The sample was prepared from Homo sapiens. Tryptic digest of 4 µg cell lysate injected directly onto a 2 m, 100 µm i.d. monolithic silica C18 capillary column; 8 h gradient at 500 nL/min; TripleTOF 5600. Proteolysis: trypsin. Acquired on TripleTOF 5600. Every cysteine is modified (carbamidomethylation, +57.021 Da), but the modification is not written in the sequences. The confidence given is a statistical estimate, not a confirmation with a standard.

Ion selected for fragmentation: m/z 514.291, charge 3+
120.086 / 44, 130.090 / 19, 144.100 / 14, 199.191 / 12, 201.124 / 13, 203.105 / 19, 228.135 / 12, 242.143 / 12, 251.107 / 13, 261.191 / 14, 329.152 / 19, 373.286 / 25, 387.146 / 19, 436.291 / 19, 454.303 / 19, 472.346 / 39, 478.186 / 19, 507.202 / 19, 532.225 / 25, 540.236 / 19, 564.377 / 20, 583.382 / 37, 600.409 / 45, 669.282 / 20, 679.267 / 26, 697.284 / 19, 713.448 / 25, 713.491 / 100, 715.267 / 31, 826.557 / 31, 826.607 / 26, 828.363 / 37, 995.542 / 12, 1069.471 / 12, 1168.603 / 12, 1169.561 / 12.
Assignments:
* 373.286 = y3
* 472.346 = y4
* 600.409 = y5
* 713.491 = y6
* 203.105 = b2
* 828.363 = b7
* 1168.603 = b10
* 583.382 = y5-NH3
* 387.146 = b4-H2O
* 697.284 = b6-H2O
* 228.135 = internal QV
* 454.303 = internal LLQV
Peptide matches:
* TTSDYFLLQVLLK: 0.90
Modifications: none | Formula: C73H117N15O21 | Intensity explained: 45% | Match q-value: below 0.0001 | Source protein: SUMO-activating enzyme subunit 1 (SAE1, Q9UBE0) | Protein's organism: Homo sapiens | Measured neutral mass: 1539.851 Da | Residues whose order the peaks leave open: S3-L7, L11-K13